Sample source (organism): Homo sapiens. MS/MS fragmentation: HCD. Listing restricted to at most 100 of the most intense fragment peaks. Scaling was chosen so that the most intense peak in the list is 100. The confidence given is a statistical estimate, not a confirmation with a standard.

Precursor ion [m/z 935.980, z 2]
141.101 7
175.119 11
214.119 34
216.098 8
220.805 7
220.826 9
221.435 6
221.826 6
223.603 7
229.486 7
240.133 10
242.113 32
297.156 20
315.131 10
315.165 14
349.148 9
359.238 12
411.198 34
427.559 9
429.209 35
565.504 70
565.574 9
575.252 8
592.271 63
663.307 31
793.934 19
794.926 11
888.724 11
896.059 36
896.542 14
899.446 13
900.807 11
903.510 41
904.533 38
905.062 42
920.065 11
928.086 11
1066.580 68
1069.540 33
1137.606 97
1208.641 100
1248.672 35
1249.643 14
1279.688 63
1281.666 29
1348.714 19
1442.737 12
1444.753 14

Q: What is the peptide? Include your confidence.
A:
1. [+43.0058]-GLTNYAAAYC[+57.0215]TGLLLAR | 0.99

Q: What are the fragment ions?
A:
y1	175.119
y3	359.238
y8	903.510
y9	1066.580
y10	1137.606
y11	1208.641
y12	1279.688
y13	1442.737
b2	214.119
b3	315.165
b4	429.209
b5	592.271
b6	663.307
b3-18	297.156
b4-18	411.198
b5-17	575.252
internal-TN	216.098
internal-NYA	349.148